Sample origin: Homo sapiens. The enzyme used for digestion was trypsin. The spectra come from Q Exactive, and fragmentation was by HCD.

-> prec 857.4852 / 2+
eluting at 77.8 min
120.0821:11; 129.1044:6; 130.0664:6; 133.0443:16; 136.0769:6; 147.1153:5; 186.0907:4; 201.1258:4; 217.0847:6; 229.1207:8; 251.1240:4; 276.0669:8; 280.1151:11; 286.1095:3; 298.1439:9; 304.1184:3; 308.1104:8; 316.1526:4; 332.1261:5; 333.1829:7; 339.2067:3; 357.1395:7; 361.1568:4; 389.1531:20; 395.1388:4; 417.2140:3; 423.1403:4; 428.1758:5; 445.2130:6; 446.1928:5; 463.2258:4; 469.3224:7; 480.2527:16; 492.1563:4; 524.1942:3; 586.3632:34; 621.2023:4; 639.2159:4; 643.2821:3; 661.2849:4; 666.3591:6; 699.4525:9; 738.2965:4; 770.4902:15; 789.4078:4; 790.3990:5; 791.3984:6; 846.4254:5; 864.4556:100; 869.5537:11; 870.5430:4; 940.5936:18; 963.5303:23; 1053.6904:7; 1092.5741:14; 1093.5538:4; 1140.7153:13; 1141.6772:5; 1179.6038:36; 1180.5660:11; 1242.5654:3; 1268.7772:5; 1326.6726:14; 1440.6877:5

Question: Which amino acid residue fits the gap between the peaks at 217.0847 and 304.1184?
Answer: Here the gap is 87.0337, a match for serine (S) with its residue mass of 87.0320.

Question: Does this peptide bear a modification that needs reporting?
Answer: Modifications to report: none.

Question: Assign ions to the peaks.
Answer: y1-H2O (129.1044) | y1 (147.1153) | b2 (217.0847) | b3-H2O (286.1095) | b3 (304.1184) | PLQ internal (339.2067) | b4-H2O (357.1395) | b5-H2O (428.1758) | b5 (446.1928) | y5 (586.3632) | b7-H2O (643.2821) | b7 (661.2849) | y6 (699.4525) | y7 (770.4902) | y8 (869.5537) | y9 (940.5936) | y10 (1053.6904) | y11 (1140.7153) | y12 (1268.7772)

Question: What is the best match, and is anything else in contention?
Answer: SESAAQSLAVALPLQTK (confidence 99%)